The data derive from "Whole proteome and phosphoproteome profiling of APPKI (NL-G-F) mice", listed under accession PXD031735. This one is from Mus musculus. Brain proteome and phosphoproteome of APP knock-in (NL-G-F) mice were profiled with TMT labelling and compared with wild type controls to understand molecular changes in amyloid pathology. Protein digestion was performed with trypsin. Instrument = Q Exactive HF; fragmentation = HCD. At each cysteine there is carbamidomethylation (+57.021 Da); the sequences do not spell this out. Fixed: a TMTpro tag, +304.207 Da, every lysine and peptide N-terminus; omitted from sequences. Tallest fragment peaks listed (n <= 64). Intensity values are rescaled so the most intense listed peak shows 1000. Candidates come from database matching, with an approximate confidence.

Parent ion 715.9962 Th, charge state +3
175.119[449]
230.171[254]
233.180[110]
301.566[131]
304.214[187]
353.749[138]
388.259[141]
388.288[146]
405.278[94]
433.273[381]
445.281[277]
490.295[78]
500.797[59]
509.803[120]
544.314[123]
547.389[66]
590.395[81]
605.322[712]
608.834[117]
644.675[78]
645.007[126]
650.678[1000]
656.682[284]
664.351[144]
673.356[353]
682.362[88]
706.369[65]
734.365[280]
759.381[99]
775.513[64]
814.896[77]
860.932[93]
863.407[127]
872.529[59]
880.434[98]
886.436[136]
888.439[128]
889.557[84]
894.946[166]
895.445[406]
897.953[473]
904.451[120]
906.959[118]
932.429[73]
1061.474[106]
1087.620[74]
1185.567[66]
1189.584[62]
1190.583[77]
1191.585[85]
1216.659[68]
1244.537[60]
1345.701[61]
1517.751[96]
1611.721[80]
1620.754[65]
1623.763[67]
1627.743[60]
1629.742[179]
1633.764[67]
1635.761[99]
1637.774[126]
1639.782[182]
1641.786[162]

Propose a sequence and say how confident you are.
QGDEES(ph)ENS(ph)VKR 99%

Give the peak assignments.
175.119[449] [y1]
230.171[254] [?]
233.180[110] [?]
301.566[131] [?]
304.214[187] [y2(2+)]
353.749[138] [y3(2+)]
388.259[141] [y4-H3PO4(2+)]
388.288[146] [?]
405.278[94] [a1]
433.273[381] [b1]
445.281[277] [y5-H3PO4(2+)]
490.295[78] [b2]
500.797[59] [?]
509.803[120] [y6-H3PO4(2+)]
544.314[123] [?]
547.389[66] [?]
590.395[81] [y2-NH3]
605.322[712] [b3]
608.834[117] [?]
644.675[78] [?]
645.007[126] [?]
650.678[1000] [?]
656.682[284] [?]
664.351[144] [?]
673.356[353] [?]
682.362[88] [?]
706.369[65] [a4]
734.365[280] [b4]
759.381[99] [?]
775.513[64] [y4-H3PO4]
814.896[77] [?]
860.932[93] [?]
863.407[127] [b5]
872.529[59] [?]
880.434[98] [?]
886.436[136] [?]
888.439[128] [?]
889.557[84] [y5-H3PO4]
894.946[166] [?]
895.445[406] [?]
897.953[473] [?]
904.451[120] [?]
906.959[118] [?]
932.429[73] [b6-H3PO4]
1061.474[106] [b7-H3PO4]
1087.620[74] [?]
1185.567[66] [?]
1189.584[62] [?]
1190.583[77] [?]
1191.585[85] [?]
1216.659[68] [?]
1244.537[60] [?]
1345.701[61] [?]
1517.751[96] [?]
1611.721[80] [?]
1620.754[65] [?]
1623.763[67] [?]
1627.743[60] [?]
1629.742[179] [?]
1633.764[67] [?]
1635.761[99] [?]
1637.774[126] [?]
1639.782[182] [?]
1641.786[162] [?]